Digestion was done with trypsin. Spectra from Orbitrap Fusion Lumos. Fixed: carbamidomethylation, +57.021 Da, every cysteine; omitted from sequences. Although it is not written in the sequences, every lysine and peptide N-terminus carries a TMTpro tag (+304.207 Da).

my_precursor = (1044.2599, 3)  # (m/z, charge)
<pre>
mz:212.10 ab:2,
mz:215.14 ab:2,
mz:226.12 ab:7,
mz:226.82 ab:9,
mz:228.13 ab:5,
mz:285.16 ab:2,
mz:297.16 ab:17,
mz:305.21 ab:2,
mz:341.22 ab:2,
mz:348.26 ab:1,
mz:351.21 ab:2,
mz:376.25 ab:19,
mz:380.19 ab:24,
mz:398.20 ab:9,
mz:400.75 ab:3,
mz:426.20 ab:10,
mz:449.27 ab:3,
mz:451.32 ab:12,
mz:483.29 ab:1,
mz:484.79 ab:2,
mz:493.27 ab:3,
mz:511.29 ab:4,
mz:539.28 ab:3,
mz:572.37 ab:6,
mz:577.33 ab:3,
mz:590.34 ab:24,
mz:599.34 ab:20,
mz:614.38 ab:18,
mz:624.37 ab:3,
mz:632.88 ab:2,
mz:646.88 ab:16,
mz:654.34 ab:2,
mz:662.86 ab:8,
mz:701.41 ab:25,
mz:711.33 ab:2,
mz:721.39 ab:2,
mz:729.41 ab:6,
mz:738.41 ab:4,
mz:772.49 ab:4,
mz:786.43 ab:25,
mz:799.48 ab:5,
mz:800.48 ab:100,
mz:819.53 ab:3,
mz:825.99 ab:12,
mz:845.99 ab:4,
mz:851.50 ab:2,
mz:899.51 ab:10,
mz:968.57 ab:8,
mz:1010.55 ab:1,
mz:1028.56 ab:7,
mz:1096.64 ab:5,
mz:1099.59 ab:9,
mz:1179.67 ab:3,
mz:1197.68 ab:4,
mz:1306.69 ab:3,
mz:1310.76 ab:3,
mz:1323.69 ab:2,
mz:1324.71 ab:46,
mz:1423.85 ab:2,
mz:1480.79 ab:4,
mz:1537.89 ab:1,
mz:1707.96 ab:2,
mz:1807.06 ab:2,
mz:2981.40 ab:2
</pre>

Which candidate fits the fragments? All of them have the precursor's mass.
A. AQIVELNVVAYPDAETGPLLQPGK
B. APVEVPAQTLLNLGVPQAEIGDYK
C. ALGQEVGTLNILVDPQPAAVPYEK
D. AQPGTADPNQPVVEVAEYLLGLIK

B
Matched fragment ions of the b and y series: 2 for A, 21 for B, 2 for C and 4 for D.

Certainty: confident, 99%
Fragment ions: 215.14 is internal-TL, 226.12 is internal-PQ, 228.13 is internal-LN, 285.16 is internal-NLG, 297.16 is internal-PAQ, 305.21 is intact tag, 341.22 is internal-LLN, 348.26 is a1, 376.25 is b1, 398.20 is internal-PAQT, 426.20 is internal-PQAE, 451.32 is y1, 511.29 is internal-PAQTL, 539.28 is internal-PQAEI, 572.37 is b3, 614.38 is y2, 624.37 is internal-PAQTLL, 654.34 is y9-NH3++, 662.86 is y9++, 701.41 is b4, 729.41 is y3, 772.49 is a5, 786.43 is y4, 800.48 is b5, 899.51 is y5, 968.57 is b7, 1010.55 is y6-H2O, 1028.56 is y6, 1096.64 is b8, 1099.59 is y7, 1179.67 is b9-H2O, 1197.68 is b9, 1306.69 is y9-H2O, 1310.76 is b10, 1324.71 is y9, 1423.85 is b11, 1480.79 is y11, 1537.89 is b12, 1807.06 is b15